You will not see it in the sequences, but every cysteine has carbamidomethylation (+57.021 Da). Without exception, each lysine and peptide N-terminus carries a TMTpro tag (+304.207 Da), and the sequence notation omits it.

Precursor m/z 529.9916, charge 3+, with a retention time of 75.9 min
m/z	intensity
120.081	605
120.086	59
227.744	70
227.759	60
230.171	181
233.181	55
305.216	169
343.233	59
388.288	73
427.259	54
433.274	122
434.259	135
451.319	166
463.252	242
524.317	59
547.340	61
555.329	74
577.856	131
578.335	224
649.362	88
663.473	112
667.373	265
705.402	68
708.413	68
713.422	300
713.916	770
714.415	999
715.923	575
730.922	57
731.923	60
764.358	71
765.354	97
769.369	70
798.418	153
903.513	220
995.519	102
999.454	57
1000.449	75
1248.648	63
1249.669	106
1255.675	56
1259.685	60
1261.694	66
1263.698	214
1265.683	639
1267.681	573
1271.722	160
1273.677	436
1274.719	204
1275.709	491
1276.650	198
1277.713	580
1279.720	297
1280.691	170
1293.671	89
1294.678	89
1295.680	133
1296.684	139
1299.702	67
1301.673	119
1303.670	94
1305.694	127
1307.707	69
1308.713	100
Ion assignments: nothing assigned
Peptide candidates: none found
Precursor neutral mass: 1586.953 Da

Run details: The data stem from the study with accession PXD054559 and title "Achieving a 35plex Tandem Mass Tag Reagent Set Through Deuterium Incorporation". The biological source of the sample is Homo sapiens. The sample: material: cells. The sample was digested using trypsin. Fragmentation by HCD.